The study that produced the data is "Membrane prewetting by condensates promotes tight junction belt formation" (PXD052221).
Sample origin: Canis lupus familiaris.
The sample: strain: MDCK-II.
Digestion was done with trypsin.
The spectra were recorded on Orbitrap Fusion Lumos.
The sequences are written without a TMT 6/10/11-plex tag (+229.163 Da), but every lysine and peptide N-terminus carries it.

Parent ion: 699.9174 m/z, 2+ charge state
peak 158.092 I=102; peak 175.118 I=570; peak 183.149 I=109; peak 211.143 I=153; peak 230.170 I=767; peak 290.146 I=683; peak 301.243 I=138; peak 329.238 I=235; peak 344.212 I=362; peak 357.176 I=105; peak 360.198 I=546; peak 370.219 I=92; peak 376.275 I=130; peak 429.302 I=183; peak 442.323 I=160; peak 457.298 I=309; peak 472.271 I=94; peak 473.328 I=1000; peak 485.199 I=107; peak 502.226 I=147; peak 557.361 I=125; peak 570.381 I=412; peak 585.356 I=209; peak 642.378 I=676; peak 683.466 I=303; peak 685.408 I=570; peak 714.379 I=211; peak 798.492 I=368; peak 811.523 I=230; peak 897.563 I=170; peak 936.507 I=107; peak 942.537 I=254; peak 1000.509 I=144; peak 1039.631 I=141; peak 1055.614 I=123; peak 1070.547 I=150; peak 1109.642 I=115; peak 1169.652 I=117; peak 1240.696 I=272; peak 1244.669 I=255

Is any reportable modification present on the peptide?
None to report.

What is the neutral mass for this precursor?
Mass (neutral) 1397.820 Da, computed as (m/z − 1.00728) × 2.

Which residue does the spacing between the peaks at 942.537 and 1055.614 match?
The spacing comes out at 113.077. That corresponds to leucine or isoleucine (L/I), residue mass 113.084.

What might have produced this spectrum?
NILLQIDNAR
ID confidence: 99%

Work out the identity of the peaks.
- 158.092: y1-NH3
- 175.118: y1
- 230.170: cleaved tag
- 344.212: b1
- 357.176: internal QID
- 360.198: y3
- 429.302: a2
- 457.298: b2
- 570.381: b3
- 683.466: b4
- 811.523: b5
- 942.537: y8
- 1039.631: b7
- 1055.614: y9

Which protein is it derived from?
Keratin, type I cytoskeletal 10 (KRT10, Q6EIZ0), residues 209 to 218 (other genes whose proteins hold it: 8).

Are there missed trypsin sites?
Count: 0.

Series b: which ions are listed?
b1, b2, b3, b4, b5 and b7.

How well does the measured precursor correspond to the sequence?
The calculated value is m/z 699.9170, and the resulting error is +0.6 ppm.